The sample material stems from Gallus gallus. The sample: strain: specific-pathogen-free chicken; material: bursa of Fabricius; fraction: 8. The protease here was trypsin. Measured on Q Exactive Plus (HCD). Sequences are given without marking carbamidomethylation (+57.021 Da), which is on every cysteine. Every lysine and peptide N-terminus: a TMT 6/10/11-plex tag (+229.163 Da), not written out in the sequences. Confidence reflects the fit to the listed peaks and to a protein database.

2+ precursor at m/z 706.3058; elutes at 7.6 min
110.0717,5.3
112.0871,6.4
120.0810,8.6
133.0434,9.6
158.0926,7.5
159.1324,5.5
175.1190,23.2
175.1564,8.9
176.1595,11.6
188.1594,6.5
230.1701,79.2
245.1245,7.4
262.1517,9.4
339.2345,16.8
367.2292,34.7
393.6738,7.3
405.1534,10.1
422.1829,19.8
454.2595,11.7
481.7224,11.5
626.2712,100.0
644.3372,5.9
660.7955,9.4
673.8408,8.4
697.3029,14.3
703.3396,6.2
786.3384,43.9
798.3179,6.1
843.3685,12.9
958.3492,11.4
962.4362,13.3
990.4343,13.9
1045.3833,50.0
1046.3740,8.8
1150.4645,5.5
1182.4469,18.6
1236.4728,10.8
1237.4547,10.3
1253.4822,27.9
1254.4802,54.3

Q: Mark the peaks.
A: 175.12 -> y1, 262.15 -> y2, 422.18 -> y3, 626.27 -> y5, 798.32 -> y7, 958.35 -> y8, 1045.38 -> y9, 367.23 -> b1, 454.26 -> b2, 786.34 -> b5, 393.67 -> b5²⁺, 843.37 -> b6, 990.43 -> b7, 1150.46 -> b8, 158.09 -> y1-NH3, 245.12 -> y2-NH3, 405.15 -> y3-NH3, 339.23 -> a1, 962.44 -> a7, 697.30 -> parent-H2O²⁺, 110.07 -> immonium H, 112.09 -> immonium R-NH3, 120.08 -> immonium F, 133.04 -> immonium C(cam), 230.17 -> cleaved tag

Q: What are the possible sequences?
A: HSCGDGFCSR [very high]